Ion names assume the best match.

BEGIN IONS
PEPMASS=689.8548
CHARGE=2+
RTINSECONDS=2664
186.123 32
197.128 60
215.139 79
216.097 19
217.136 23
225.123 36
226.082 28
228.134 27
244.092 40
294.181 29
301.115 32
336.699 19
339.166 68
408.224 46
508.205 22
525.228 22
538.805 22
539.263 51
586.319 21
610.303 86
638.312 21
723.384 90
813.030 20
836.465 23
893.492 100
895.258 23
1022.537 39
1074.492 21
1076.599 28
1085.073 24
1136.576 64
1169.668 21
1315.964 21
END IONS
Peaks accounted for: 215.139 is a2, 216.097 is int NE-CO, 225.123 is b2-H2O, 226.082 is int NE-H2O, 228.134 is int LN, 244.092 is int NE, 294.181 is y2, 301.115 is int NEG, 339.166 is b3-H2O, 408.224 is y3, 525.228 is b5-H2O, 539.263 is y4, 610.303 is y5, 638.312 is b6-H2O, 723.384 is y6, 836.465 is y7, 893.492 is y8, 1022.537 is y9, 1136.576 is y10
Best match: ELNEGLLAMNFK, very strong, 99%
Explained intensity: 72%
Cleavages seen: 9 of 11
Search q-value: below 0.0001
Taxon: Chaetomium thermophilum

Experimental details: The material is from Thermochaetoides thermophila. Protein digestion was performed with trypsin. The measurements used Orbitrap Fusion Lumos as the mass spectrometer and HCD for fragmentation.